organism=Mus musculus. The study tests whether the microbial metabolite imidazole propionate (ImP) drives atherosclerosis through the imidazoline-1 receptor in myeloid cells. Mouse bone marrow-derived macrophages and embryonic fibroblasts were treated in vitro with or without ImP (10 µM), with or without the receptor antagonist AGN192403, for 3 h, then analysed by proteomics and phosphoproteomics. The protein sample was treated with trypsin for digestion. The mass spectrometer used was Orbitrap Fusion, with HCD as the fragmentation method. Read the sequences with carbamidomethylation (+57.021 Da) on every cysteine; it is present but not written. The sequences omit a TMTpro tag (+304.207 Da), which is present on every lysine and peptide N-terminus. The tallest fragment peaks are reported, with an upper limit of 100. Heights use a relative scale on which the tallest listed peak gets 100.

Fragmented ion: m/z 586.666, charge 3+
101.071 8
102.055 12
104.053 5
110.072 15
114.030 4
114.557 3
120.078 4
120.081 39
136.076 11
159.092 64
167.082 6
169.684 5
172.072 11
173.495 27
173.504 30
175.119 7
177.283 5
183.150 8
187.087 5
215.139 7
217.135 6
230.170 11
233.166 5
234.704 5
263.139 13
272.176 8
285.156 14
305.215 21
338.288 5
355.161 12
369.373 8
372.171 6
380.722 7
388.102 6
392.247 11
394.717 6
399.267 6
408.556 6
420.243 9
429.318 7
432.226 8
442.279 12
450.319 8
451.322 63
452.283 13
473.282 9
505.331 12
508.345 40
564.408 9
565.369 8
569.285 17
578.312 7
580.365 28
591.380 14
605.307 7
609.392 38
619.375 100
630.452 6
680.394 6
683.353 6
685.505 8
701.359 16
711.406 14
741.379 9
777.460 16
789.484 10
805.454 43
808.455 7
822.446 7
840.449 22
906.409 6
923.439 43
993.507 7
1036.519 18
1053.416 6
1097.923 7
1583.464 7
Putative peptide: SLNWLEMEK - firm, 99%
PTMs: only the fixed ones
Matched intensity: 39%
Bond coverage: 8 of 8
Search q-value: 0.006
Source protein: Proteasome assembly chaperone 2 (Psmg2, Q9EST4)
Taxon: Mus musculus
Measured neutral mass: 1756.976 Da
Order not shown by the fragments: none
Assignments: imm. E at 102.06, imm. M at 104.05, imm. W at 159.09, tag ion at 305.22, b(1) at 392.25, y(1) at 451.32, b(2) at 505.33, y(2) at 580.37, a(3) at 591.38, b(3) at 619.38, y(3) at 711.41, a(4) at 777.46, b(4) at 805.45, y(4)-H2O at 822.45, y(4) at 840.45